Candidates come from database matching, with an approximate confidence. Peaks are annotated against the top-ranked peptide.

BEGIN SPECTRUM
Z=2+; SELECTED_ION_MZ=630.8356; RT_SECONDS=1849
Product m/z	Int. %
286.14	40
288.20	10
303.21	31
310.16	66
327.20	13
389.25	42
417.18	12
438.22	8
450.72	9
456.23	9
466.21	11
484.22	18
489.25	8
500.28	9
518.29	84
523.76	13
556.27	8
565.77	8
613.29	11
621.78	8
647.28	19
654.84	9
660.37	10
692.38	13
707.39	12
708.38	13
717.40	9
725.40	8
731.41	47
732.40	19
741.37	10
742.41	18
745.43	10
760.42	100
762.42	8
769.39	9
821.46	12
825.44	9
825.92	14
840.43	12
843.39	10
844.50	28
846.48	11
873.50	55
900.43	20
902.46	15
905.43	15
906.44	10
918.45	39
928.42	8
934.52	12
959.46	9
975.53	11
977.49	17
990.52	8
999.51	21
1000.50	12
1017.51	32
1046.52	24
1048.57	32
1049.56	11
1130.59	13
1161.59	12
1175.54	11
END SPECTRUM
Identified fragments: y(2) +KR at 303.21, y(5) +EID at 660.37, y(6) +A at 731.41, y(7) +I at 844.50, y(8) +M at 975.53, y(10) +DA at 1161.59, b(3) +VDA at 286.14, b(4) +M at 417.18
Top candidate: VDAMIAEIDKR (99%)
Mods: none
Mass error: +1.8 ppm
Intensity explained: 16%
Bonds covered: 6 of 10
Neutral mass: 1259.657 Da
Order not fixed by the main ion series: D2-A3, E7-D9, K10-R11

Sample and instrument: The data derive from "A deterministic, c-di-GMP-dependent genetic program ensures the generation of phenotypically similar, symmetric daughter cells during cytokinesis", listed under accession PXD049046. The origin of the sample is Myxococcus xanthus. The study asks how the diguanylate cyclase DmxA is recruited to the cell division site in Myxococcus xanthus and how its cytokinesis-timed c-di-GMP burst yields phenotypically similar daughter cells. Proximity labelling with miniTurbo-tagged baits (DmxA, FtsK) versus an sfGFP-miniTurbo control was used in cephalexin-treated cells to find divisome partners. Sample conditions: material: cells; treatment: biotin 100 µM and cephalexin 35 µg/ml; time: 4 h; medium: 1% CTT liquid medium; extract: streptavidin enrichment of biotinylated proteins, on-bead tryptic digest. Enzyme used for proteolysis: trypsin. Spectra were recorded on Orbitrap Exploris 480 using HCD fragmentation.